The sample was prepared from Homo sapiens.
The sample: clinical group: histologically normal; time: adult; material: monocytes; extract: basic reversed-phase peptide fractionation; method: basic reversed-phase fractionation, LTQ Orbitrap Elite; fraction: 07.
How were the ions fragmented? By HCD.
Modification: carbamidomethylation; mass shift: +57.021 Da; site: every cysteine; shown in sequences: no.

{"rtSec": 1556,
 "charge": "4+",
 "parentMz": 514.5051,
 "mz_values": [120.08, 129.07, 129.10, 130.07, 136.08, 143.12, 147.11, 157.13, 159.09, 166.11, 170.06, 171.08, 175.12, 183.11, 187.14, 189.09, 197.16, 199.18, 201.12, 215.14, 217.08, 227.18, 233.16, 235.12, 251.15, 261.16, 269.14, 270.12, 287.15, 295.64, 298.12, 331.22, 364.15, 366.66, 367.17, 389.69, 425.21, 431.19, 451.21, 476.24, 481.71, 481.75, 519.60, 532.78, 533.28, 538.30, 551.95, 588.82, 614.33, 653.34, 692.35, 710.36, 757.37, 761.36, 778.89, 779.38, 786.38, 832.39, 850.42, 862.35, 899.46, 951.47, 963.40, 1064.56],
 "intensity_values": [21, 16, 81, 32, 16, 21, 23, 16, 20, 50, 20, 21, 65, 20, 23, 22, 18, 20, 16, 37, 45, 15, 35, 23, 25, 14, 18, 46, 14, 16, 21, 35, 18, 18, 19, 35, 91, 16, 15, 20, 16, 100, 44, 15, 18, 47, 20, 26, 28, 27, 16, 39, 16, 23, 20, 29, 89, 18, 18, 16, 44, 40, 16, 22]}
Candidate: QWSPHNETILASSGTDRR 0.99
Modified residues: none; Formula: C86H135N29O30; Intensity explained: 52%; Taxon: Homo sapiens; Precursor neutral mass: 2053.991 Da
Matched peaks: 159.09 -> imm W; 166.11 -> y2++; 175.12 -> y1; 187.14 -> int(TI-CO); 189.09 -> int(TD-CO); 199.18 -> int(IL-CO); 215.14 -> int(TI); 217.08 -> int(TD); 227.18 -> int(IL); 235.12 -> int(PH); 287.15 -> a2; 298.12 -> b2-NH3; 331.22 -> y2; 366.66 -> b6-H2O++; 389.69 -> y7++; 425.21 -> y8++; 431.19 -> b7-H2O++; 481.71 -> b8-H2O++; 481.75 -> y9++; 519.60 -> y14+++; 538.30 -> y10++; 551.95 -> y15+++; 588.82 -> y11++; 653.34 -> y12++; 710.36 -> y13++; 761.36 -> y7-NH3; 778.89 -> y14++; 832.39 -> y8-NH3; 862.35 -> b7-NH3; 963.40 -> b8-NH3